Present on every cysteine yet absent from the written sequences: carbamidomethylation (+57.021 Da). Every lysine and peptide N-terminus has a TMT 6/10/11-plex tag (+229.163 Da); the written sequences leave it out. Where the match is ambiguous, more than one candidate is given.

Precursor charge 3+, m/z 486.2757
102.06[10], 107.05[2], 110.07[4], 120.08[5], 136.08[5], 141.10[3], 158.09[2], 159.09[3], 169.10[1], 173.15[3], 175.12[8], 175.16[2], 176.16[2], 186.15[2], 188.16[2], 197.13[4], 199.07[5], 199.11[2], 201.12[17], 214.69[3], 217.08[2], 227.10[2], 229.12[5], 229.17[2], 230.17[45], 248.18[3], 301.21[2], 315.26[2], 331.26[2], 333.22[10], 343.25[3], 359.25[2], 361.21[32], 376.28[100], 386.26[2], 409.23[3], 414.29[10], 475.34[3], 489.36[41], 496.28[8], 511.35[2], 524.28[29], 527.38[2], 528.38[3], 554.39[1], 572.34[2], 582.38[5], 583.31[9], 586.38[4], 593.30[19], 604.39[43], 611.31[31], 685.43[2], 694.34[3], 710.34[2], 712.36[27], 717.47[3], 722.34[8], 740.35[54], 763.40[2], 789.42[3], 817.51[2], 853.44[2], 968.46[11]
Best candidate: MYSEIDIK, firm, 99%
PTMs: only the fixed ones | Precursor error: +0.3 ppm | Intensity explained: 83% | Backbone bonds with an ion: 7 of 7 | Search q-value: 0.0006 | From protein: 116 kDa U5 small nuclear ribonucleoprotein component (EFTUD2, Q15029) | Location: 647-654 | Species: Homo sapiens
Peak identities: 376.28 -> y1; 489.36 -> y2; 604.39 -> y3; 717.47 -> y4; 361.21 -> b1; 524.28 -> b2; 611.31 -> b3; 740.35 -> b4; 853.44 -> b5; 968.46 -> b6; 359.25 -> y1-17; 586.38 -> y3-18; 593.30 -> b3-18; 722.34 -> b4-18; 333.22 -> a1; 496.28 -> a2; 583.31 -> a3; 712.36 -> a4; 199.07 -> int(SE-18); 201.12 -> int(ID-28); 217.08 -> int(SE); 229.12 -> int(ID); 102.06 -> E immonium; 136.08 -> Y immonium; 230.17 -> tag ion

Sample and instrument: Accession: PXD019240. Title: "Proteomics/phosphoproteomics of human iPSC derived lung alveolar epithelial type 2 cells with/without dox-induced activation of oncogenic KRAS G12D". Source species: Homo sapiens. The sample: strain: iPSC line with NKX2-1 GFP and SFTPC tdTomato reporters; material: iPSC-derived alveolar epithelial type 2 cells; genotype: doxycycline-inducible KRAS G12D in AAVS1; extract: whole proteome; tmt mix: doxycycline vs vehicle. Protease: trypsin. Spectra from Q Exactive HF-X. Peaks come from MaxQuant's processed lists, in which most multiply charged fragments are given as 1+.